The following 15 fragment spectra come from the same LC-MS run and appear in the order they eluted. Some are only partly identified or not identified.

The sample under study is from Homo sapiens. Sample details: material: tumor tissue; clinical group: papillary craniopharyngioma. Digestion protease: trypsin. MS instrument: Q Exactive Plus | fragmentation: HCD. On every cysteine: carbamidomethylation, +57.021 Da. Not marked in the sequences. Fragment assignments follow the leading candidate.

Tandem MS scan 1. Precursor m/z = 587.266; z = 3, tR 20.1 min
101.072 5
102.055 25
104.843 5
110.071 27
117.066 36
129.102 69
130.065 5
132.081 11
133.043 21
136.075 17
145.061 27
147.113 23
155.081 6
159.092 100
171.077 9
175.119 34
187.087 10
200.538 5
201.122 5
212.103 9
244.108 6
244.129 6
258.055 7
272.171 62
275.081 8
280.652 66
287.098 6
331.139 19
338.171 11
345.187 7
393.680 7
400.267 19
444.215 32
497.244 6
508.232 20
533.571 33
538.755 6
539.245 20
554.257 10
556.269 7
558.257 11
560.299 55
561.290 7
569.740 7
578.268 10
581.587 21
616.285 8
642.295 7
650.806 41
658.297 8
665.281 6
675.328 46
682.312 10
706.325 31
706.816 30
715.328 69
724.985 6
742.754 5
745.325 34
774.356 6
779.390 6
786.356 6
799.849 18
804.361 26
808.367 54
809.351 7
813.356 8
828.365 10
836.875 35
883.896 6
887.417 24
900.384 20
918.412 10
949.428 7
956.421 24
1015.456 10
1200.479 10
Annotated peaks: {"175.119": "y_1", "272.171": "y_2", "400.267": "y_3", "560.299": "y_4", "280.652": "y_4 2+", "675.328": "y_5", "804.361": "y_6", "918.412": "y_7", "1015.456": "y_8", "508.232": "y_8 2+", "650.806": "y_10 2+", "715.328": "y_11 2+", "808.367": "y_12 2+", "539.245": "y_12 3+", "836.875": "y_13 2+", "558.257": "y_13 3+", "145.061": "b_2", "331.139": "b_3", "616.285": "b_5", "745.325": "b_6", "956.421": "b_8", "1200.479": "b_10", "658.297": "y_5-NH3", "786.356": "y_6-H2O", "393.680": "y_6-H2O 2+", "642.295": "y_10-NH3 2+", "706.325": "y_11-H2O 2+", "706.816": "y_11-NH3 2+", "799.849": "y_12-NH3 2+", "828.365": "y_13-NH3 2+", "117.066": "a_2", "581.587": "precursor-NH3 3+", "212.103": "internal-PN", "244.108": "internal-GW", "497.244": "internal-REPN", "102.055": "imm(E)", "133.043": "imm(C(cam))", "159.092": "imm(W)"}
Peptide: SGWEREPNEDCKPR
Assignment confidence: near certain, 99%
Protein match: Catenin delta-1 (CTNND1, O60716) | Taxon: Homo sapiens

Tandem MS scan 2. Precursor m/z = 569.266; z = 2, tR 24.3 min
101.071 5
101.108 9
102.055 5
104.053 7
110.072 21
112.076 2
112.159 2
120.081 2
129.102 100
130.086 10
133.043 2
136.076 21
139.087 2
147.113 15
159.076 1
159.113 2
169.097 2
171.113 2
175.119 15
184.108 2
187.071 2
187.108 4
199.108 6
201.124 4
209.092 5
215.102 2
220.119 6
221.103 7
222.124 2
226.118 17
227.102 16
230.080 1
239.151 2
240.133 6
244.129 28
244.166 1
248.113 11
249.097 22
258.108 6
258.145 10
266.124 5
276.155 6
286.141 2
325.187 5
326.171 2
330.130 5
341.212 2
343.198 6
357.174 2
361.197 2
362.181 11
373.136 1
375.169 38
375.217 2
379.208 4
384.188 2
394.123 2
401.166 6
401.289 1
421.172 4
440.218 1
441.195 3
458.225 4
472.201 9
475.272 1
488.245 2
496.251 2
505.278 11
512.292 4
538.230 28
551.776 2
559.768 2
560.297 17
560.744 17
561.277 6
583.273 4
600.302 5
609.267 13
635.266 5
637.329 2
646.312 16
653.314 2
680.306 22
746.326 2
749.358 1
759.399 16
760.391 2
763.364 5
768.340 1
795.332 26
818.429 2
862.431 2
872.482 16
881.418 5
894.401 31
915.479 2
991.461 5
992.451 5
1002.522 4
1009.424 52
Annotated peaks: {"147.113": "y_1", "375.169": "y_3", "538.230": "y_4", "609.267": "y_5", "680.306": "y_6", "795.332": "y_7", "1009.424": "y_9", "244.129": "b_2", "343.198": "b_3", "458.225": "b_4", "600.302": "b_6", "763.364": "b_7", "894.401": "b_8", "129.102": "y_1-H2O", "130.086": "y_1-NH3", "226.118": "b_2-H2O", "227.102": "b_2-NH3", "325.187": "b_3-H2O", "326.171": "b_3-NH3", "440.218": "b_4-H2O", "441.195": "b_4-NH3", "583.273": "b_6-NH3", "746.326": "b_7-NH3", "101.108": "a_1", "560.744": "precursor-NH3 2+", "159.076": "internal-DA-CO", "187.071": "internal-DA", "187.108": "internal-DV-CO", "215.102": "internal-DV", "258.108": "internal-DAA", "286.141": "internal-VDA", "330.130": "internal-DVD", "357.174": "internal-VDAA", "401.166": "internal-DVDA", "421.172": "internal-DAAY", "104.053": "imm(M)", "136.076": "imm(Y)"}
Peptide: KDVDAAYMN(-nh3)K
Assignment confidence: likely, 75%

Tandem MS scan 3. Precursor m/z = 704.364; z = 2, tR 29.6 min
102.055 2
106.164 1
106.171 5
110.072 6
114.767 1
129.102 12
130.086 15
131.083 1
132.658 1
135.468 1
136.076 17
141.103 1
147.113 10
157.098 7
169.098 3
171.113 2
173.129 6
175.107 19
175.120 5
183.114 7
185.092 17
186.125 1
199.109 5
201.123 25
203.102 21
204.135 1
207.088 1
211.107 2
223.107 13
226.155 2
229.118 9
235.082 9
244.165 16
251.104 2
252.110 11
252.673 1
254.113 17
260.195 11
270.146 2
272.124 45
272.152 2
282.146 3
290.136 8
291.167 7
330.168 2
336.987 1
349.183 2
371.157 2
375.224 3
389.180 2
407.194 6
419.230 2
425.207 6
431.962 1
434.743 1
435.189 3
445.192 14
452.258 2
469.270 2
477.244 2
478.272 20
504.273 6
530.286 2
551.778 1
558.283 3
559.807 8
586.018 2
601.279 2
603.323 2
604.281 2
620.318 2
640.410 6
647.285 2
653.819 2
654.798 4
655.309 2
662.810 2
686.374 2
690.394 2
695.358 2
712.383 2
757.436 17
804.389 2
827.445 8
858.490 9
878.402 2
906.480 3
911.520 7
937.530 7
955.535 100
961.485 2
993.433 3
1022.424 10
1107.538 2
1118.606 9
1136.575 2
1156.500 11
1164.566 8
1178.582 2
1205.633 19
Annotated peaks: {"147.113": "y_1", "244.165": "y_2", "757.436": "y_6", "858.490": "y_7", "955.535": "y_8", "478.272": "y_8 2+", "1118.606": "y_9", "559.807": "y_9 2+", "1205.633": "y_10", "603.323": "y_10 2+", "203.102": "b_2", "290.136": "b_3", "1164.566": "b_10", "129.102": "y_1-H2O", "130.086": "y_1-NH3", "226.155": "y_2-H2O", "937.530": "y_8-H2O", "469.270": "y_8-H2O 2+", "185.092": "b_2-H2O", "272.124": "b_3-H2O", "435.189": "b_4-H2O", "175.107": "a_2", "1136.575": "a_10", "695.358": "precursor-H2O 2+", "171.113": "internal-PT-CO", "199.109": "internal-PT", "223.107": "internal-SY-CO", "251.104": "internal-SY", "712.383": "internal-PTPRPY", "136.076": "imm(Y)"}
Peptide: TTSYPTPRPYPK
Assignment confidence: near certain, 99%
Protein match: Claudin-1 (CLDN1, O95832) | Taxon: Homo sapiens

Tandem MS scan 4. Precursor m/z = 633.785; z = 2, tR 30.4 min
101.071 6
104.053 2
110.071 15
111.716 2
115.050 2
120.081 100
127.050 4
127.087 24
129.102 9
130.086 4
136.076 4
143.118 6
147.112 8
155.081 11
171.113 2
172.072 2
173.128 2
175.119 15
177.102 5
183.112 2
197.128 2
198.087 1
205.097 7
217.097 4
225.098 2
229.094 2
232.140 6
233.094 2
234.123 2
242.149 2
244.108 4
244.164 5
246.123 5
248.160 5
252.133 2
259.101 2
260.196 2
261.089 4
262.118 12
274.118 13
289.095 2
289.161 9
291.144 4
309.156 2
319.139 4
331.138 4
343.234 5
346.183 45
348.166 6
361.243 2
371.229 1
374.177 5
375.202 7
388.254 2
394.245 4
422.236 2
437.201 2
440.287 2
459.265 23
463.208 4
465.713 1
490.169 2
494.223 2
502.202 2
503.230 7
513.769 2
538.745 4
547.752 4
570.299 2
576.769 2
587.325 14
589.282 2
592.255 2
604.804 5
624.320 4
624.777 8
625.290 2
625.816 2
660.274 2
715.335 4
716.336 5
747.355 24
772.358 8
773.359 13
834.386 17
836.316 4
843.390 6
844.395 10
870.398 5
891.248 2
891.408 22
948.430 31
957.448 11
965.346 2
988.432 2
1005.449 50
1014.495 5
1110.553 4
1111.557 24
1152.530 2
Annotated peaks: {"175.119": "y_1", "232.140": "y_2", "289.161": "y_3", "346.183": "y_4", "459.265": "y_5", "587.325": "y_6", "747.355": "y_7", "374.177": "y_7 2+", "834.386": "y_8", "891.408": "y_9", "948.430": "y_10", "1005.449": "y_11", "503.230": "y_11 2+", "1152.530": "y_12", "576.769": "y_12 2+", "115.050": "b_2", "262.118": "b_3", "319.139": "b_4", "570.299": "y_6-NH3", "437.201": "y_9-H2O 2+", "465.713": "y_10-H2O 2+", "988.432": "y_11-NH3", "494.223": "y_11-H2O 2+", "244.108": "b_3-H2O", "502.202": "b_7-H2O", "234.123": "a_3", "291.144": "a_4", "624.777": "precursor-H2O 2+", "143.118": "internal-LG-CO", "171.113": "internal-LG", "172.072": "internal-GGG", "177.102": "internal-GF-CO", "205.097": "internal-GF", "242.149": "internal-QL", "259.101": "internal-GGGS", "289.095": "internal-CQ", "101.071": "imm(Q)", "120.081": "imm(F)"}
Peptide: GGFGGGSCQLGGGR
Assignment confidence: near certain, 99%
Protein match: Keratin, type I cytoskeletal 13 (KRT13, P13646) | Taxon: Homo sapiens

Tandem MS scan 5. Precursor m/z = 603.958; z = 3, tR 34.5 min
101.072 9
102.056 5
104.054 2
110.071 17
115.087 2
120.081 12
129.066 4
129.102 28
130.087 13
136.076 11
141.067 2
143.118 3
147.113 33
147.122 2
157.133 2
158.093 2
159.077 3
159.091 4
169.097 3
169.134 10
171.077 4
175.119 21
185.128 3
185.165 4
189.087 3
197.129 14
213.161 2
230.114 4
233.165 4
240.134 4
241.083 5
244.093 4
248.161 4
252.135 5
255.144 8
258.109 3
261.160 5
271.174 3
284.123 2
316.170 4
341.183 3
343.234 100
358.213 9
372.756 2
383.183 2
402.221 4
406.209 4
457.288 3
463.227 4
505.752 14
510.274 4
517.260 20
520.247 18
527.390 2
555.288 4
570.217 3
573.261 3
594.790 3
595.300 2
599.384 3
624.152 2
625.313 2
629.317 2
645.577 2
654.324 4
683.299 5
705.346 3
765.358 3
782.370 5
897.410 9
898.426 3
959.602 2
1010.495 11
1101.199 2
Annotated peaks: {"147.113": "y_1", "517.260": "y_5", "654.324": "y_6", "897.410": "y_8", "1010.495": "y_9", "505.752": "y_9 2+", "555.288": "y_10 2+", "258.109": "b_2", "129.102": "y_1-H2O", "130.087": "y_1-NH3", "765.358": "y_7-NH3", "383.183": "y_7-NH3 2+", "241.083": "b_2-NH3", "570.217": "b_5-H2O", "683.299": "b_6-H2O", "101.072": "a_1", "230.114": "a_2", "102.056": "imm(E)", "110.071": "imm(H)"}
Peptide: QESDQLVLN(deam)QHPASDK
Assignment confidence: likely, 70%
Other contenders: QESDQLVLNQ(deam)HPASDK - long shot, 25%
Protein match: Desmoplakin (DSP, P15924) | Taxon: Homo sapiens

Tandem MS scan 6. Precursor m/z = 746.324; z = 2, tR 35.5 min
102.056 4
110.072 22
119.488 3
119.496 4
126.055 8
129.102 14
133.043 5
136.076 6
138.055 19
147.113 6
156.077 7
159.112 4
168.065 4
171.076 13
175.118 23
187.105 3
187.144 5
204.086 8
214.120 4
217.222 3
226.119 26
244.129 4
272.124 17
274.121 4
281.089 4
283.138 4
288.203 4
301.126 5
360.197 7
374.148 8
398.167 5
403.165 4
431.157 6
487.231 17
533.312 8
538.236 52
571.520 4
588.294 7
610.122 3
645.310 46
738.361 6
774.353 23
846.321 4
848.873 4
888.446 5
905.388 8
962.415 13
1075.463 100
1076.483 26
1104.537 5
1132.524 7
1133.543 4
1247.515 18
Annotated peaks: {"175.118": "y_1", "360.197": "y_3", "588.294": "y_5", "645.310": "y_6", "774.353": "y_7", "905.388": "y_8", "962.415": "y_9", "1075.463": "y_10", "538.236": "y_10 2+", "1247.515": "y_12", "244.129": "b_3", "846.321": "b_9", "226.119": "b_3-H2O", "283.138": "b_4-H2O", "398.167": "b_5-H2O", "159.112": "internal-SV-CO", "171.076": "internal-P(ox)G", "187.105": "internal-SV", "272.124": "internal-VGD", "431.157": "internal-P(ox)GME", "102.056": "imm(E)"}
Peptide: GSVGDP(ox)GMEGPMGQR picked at isotope +1
Assignment confidence: near certain, 99%
Protein match: Collagen alpha-1(XVII) chain (COL17A1, Q9UMD9) | Taxon: Homo sapiens

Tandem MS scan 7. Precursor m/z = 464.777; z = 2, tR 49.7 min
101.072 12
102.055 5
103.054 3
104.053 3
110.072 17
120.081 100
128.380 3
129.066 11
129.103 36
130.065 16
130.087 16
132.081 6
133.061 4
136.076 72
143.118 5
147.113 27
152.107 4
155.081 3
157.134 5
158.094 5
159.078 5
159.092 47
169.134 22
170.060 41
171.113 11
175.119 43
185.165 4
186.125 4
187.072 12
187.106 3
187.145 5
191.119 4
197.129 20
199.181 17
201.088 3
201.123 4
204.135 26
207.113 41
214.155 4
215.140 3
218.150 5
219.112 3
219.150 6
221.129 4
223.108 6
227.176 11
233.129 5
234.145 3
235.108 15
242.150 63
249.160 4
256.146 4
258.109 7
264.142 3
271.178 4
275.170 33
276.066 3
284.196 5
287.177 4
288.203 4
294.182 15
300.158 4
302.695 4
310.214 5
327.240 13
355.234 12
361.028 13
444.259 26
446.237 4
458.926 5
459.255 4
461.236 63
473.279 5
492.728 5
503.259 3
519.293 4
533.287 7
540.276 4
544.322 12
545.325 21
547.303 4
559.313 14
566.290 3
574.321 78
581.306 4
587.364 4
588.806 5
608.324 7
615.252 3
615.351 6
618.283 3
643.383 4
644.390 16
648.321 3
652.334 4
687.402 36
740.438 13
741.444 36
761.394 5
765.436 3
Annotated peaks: no assignments
Peptide: no peptide assigned

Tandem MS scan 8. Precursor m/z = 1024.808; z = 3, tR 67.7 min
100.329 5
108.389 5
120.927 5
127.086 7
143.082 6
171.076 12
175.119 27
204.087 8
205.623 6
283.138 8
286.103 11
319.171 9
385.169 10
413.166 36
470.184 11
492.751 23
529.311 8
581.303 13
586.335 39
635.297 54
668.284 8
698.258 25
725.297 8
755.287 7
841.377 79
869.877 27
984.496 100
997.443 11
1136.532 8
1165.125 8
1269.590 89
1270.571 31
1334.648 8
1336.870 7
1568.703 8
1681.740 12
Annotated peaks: {"175.119": "y_1", "319.171": "y_3", "529.311": "y_5", "586.335": "y_6", "984.496": "y_10", "492.751": "y_10 2+", "1269.590": "y_13", "635.297": "y_13 2+", "1568.703": "y_16", "1681.740": "y_17", "841.377": "y_17 2+", "869.877": "y_18 2+", "997.443": "y_21 2+", "283.138": "b_3", "581.303": "b_6", "1136.532": "b_13", "1334.648": "b_15", "127.086": "a_2", "143.082": "internal-GP(ox)-CO", "171.076": "internal-GP(ox)", "286.103": "internal-P(ox)GD", "385.169": "internal-TGP(ox)P(ox)", "413.166": "internal-P(ox)P(ox)GE", "470.184": "internal-P(ox)GEP(ox)G"}
Peptide: GPQGLQGQQGGAGPTGP(ox)P(ox)GEP(ox)GDP(ox)GPMGPIGSR
Assignment confidence: long shot, 35%

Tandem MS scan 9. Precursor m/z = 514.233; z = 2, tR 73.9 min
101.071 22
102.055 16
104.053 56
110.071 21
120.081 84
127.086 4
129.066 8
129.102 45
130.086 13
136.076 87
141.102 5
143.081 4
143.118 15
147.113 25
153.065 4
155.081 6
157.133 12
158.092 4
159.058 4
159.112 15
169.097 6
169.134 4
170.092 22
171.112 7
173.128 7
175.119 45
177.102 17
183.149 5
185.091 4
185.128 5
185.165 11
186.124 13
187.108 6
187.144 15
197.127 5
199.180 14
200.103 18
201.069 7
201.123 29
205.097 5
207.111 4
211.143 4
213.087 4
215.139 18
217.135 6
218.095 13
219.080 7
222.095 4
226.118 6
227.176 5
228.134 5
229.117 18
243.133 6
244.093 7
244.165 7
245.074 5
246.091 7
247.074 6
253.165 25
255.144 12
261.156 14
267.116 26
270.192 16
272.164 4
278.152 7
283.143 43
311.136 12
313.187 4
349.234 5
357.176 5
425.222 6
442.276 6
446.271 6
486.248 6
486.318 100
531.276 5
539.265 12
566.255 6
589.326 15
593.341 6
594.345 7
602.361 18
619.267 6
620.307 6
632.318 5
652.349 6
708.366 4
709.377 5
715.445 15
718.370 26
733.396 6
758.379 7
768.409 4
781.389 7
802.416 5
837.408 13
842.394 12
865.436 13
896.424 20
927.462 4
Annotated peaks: {"147.113": "y_1", "278.152": "y_2", "425.222": "y_3", "539.265": "y_4", "652.349": "y_5", "781.389": "y_6", "896.424": "y_7", "247.074": "b_2", "129.102": "y_1-H2O", "130.086": "y_1-NH3", "219.080": "a_2", "102.055": "imm(E)", "104.053": "imm(M)", "120.081": "imm(F)"}
Peptide: MDEINFMK
Assignment confidence: very likely, 95%
Protein match: Keratin, type II cytoskeletal 5 (KRT5, P13647) | Taxon: Homo sapiens

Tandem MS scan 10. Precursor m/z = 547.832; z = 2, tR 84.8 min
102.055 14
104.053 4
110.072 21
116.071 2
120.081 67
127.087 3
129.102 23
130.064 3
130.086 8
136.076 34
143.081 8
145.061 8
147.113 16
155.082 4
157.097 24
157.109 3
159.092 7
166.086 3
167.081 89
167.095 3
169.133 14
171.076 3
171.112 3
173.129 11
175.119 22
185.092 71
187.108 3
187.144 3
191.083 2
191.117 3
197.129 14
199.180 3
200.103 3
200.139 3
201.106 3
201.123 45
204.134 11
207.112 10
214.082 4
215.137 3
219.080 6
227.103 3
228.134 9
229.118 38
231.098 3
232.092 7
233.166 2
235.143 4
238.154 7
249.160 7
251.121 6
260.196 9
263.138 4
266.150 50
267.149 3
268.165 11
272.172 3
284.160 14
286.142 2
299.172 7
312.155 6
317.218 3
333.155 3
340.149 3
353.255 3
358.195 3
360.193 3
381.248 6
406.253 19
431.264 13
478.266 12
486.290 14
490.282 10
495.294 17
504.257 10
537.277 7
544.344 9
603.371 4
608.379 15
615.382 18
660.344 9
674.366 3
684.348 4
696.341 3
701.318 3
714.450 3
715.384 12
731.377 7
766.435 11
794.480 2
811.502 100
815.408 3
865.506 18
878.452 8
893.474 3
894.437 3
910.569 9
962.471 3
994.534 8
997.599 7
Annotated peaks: {"147.113": "y_1", "204.134": "y_2", "317.218": "y_3", "431.264": "y_4", "544.344": "y_5", "615.382": "y_6", "714.450": "y_7", "811.502": "y_8", "406.253": "y_8 2+", "910.569": "y_9", "997.599": "y_10", "185.092": "b_2", "284.160": "b_3", "129.102": "y_1-H2O", "130.086": "y_1-NH3", "187.108": "y_2-NH3", "794.480": "y_8-NH3", "167.081": "b_2-H2O", "266.150": "b_3-H2O", "157.097": "a_2", "169.133": "internal-VP-CO", "171.112": "internal-VA", "197.129": "internal-VP", "200.139": "internal-LN-CO", "228.134": "internal-LN", "268.165": "internal-PVA", "299.172": "internal-ALN", "381.248": "internal-PVAL", "495.294": "internal-PVALN", "608.379": "internal-PVALNI"}
Peptide: PSVPVALNIGK
Assignment confidence: near certain, 99%
Protein match: ATP-dependent RNA helicase A (DHX9, Q08211) | Taxon: Homo sapiens

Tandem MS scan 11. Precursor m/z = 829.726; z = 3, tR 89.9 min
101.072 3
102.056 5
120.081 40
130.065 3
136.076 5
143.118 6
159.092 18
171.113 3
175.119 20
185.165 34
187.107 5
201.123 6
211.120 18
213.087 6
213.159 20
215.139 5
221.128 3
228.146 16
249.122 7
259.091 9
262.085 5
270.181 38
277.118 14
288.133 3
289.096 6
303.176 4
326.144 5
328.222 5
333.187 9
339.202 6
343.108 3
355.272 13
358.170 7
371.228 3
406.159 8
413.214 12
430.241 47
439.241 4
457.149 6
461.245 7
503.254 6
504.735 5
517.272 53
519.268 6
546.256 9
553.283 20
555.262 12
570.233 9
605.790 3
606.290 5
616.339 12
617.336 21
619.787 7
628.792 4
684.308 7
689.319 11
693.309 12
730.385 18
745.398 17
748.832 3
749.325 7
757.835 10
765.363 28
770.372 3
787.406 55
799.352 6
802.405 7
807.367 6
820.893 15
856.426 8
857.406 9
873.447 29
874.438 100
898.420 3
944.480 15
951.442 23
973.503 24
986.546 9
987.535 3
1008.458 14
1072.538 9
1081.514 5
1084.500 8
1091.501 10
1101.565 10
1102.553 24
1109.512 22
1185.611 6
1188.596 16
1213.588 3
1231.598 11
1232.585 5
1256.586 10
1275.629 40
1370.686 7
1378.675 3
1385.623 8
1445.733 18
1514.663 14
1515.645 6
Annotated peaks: no assignments
Peptide: none found

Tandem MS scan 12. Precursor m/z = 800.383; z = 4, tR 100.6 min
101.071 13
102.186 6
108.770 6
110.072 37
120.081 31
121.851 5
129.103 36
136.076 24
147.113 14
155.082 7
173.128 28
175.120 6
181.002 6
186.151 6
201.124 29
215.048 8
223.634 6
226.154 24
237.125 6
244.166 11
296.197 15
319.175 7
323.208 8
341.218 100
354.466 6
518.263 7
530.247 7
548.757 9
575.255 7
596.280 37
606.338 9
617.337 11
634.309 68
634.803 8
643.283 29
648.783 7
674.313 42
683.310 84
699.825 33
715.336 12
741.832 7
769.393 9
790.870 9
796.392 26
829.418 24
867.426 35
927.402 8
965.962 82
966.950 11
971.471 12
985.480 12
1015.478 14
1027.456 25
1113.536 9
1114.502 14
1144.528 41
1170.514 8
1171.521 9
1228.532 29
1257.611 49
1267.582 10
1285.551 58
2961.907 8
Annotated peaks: {"147.113": "y_1", "244.166": "y_2", "341.218": "y_3", "606.338": "y_5", "769.393": "y_6", "985.480": "y_8", "1113.536": "y_9", "634.309": "y_11 2+", "617.337": "b_5", "829.418": "b_7", "1015.478": "b_9", "1144.528": "b_10", "1257.611": "b_11", "965.962": "b_17 2+", "129.103": "y_1-H2O", "226.154": "y_2-H2O", "323.208": "y_3-H2O", "548.757": "y_9-NH3 2+", "683.310": "y_12-NH3 2+", "155.082": "internal-PG", "674.313": "internal-PKGEFD", "101.071": "imm(Q)", "110.072": "imm(H)", "120.081": "imm(F)", "136.076": "imm(Y)"}
Peptide: FRLEAPDADELPKGEFDPGQDTYQHPPK picked at isotope +1
Assignment confidence: very likely, 90%
Protein match: Aconitate hydratase, mitochondrial (ACO2, Q99798) | Taxon: Homo sapiens

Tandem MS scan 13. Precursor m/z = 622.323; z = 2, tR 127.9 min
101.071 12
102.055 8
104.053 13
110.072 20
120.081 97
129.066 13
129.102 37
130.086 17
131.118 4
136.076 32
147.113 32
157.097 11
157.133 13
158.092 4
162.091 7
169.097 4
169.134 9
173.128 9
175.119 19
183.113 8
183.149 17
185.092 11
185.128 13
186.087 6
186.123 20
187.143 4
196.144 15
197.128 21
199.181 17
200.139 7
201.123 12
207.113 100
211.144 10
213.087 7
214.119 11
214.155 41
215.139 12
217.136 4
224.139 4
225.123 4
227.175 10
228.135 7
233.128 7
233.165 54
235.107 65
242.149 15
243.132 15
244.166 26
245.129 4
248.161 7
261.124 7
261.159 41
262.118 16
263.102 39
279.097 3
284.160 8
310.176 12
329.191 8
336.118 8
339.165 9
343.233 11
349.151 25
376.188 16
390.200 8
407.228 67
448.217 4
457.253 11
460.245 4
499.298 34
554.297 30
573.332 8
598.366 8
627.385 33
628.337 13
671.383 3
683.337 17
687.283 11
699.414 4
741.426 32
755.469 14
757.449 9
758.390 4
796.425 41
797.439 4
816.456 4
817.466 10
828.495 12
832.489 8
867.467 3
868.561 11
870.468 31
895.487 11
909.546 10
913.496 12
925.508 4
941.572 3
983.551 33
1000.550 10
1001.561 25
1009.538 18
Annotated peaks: {"147.113": "y_1", "310.176": "y_2", "407.228": "y_3", "554.297": "y_4", "683.337": "y_5", "796.425": "y_6", "895.487": "y_7", "1009.538": "y_8", "235.107": "b_2", "349.151": "b_3", "448.217": "b_4", "129.102": "y_1-H2O", "130.086": "y_1-NH3", "390.200": "y_3-NH3", "207.113": "a_2", "102.055": "imm(E)", "120.081": "imm(F)", "136.076": "imm(Y)"}
Peptide: SFNVIEFPYK
Assignment confidence: near certain, 99%
Protein match: Integrin alpha-V (ITGAV, P06756) | Taxon: Homo sapiens

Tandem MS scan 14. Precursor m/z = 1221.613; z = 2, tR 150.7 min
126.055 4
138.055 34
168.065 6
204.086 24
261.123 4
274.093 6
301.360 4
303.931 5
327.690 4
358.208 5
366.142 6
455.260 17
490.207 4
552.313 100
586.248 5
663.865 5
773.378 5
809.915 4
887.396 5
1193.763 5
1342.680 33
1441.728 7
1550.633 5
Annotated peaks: {"358.208": "y_3", "455.260": "y_4", "552.313": "y_5", "1342.680": "y_12"}
Peptide: VISPTGNEAMVPSVCFTVPPPNK picked at isotope +1
Assignment confidence: toss-up, 55%

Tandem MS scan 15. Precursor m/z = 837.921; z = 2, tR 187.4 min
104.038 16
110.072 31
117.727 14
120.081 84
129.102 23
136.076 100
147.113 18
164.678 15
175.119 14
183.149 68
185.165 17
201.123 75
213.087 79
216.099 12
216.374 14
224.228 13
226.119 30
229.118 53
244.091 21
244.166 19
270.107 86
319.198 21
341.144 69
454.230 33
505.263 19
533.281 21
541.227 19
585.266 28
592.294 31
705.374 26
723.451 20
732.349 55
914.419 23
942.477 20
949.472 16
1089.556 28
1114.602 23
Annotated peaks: {"147.113": "y_1", "1089.556": "y_9", "213.087": "b_2", "270.107": "b_3", "341.144": "b_4", "454.230": "b_5", "585.266": "b_6", "732.349": "b_7", "942.477": "b_9", "129.102": "y_1-H2O", "226.119": "internal-PGA", "120.081": "imm(F)", "136.076": "imm(Y)"}
Peptide: DPGALMFPIYTYTGK picked at isotope +1
Assignment confidence: near certain, 99%
Protein match: Collagenase 3 (MMP13, P45452) | Taxon: Homo sapiens